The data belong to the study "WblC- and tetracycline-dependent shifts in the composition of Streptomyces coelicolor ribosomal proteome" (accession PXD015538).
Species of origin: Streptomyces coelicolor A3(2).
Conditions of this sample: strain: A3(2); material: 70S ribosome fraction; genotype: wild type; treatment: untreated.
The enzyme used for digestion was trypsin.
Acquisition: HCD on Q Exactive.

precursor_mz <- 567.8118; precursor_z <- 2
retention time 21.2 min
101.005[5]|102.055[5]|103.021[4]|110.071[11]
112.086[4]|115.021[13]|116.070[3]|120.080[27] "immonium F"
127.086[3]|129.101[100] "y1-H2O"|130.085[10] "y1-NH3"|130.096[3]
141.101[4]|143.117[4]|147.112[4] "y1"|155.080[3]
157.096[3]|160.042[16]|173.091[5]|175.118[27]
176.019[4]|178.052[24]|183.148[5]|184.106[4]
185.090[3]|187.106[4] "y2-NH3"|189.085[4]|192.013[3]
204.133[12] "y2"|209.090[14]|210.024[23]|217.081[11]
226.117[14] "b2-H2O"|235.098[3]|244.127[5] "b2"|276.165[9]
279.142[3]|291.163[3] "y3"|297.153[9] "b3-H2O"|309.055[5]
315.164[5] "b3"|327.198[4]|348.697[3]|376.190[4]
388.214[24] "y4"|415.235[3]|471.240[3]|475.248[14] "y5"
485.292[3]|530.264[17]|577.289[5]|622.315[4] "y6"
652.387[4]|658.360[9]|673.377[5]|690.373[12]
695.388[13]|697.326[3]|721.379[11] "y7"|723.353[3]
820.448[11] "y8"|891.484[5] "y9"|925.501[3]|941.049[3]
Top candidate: DKAVVFSPSGK (confidence 0.90)
PTMs: none
Chemical formula: C51H83N13O16
Matched intensity: 45%
Backbone bonds with an ion: 9 of 10
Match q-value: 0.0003
From protein: Integral membrane lysyl-tRNA synthetase (SCO3397, Q9X8H7)
Location: 265-275
Protein's organism: Streptomyces coelicolor
Residues whose order the peaks leave open: D1-K2